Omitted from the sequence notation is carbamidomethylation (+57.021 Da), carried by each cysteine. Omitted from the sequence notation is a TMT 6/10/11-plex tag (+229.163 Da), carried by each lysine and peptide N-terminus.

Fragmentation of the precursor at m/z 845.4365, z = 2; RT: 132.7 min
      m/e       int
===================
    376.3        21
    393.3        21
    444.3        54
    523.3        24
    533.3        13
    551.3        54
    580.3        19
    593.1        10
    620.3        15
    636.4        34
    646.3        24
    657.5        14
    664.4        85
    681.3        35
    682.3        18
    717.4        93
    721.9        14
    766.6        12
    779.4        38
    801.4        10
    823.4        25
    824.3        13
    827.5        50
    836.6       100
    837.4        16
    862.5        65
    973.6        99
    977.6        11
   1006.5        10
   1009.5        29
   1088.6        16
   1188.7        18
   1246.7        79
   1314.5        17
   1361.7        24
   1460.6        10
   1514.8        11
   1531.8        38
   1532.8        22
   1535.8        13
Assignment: VDGTDYETGFK, 99%
Modified residues: only the fixed ones
Elemental formula: C70[13C]8H118N14[15N]2O25
Calculated mass: 1688.8663 Da
Backbone bonds with an ion: 8 of 10
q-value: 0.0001
Protein: Asialoglycoprotein receptor 1 (Asgr1, P02706)
Protein positions: 223-233
Taxon: Rattus norvegicus
Order not shown by the fragments: G3-T4, Y6-E7
Explained peaks: 376.3 y1; 444.3 b2; 523.3 y2; 580.3 y3; 664.4 y4-NH3; 681.3 y4; 682.3 y4 isotope; 717.4 b5; 836.6 parent-H2O++; 862.5 b6-H2O; 973.6 y6; 1009.5 b7; 1088.6 y7; 1246.7 y9; 1314.5 b10; 1361.7 y10

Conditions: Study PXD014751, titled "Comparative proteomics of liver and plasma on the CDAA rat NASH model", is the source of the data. Sample from Rattus norvegicus. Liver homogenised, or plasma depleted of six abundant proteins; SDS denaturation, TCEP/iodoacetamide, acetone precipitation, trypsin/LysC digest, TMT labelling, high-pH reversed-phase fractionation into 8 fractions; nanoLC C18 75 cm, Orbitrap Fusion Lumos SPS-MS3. Recorded for this sample: strain: Han Wistar (RjHan:WI); time: 12 weeks on diet; diet: CDAA and CSAA animals mixed in one TMT plex. Peptides were produced with trypsin as the protease. For these measurements the instrument was Orbitrap Fusion Lumos and fragmentation was done by CID. Fragment masses are of low resolution, good to about 0.5 m/z.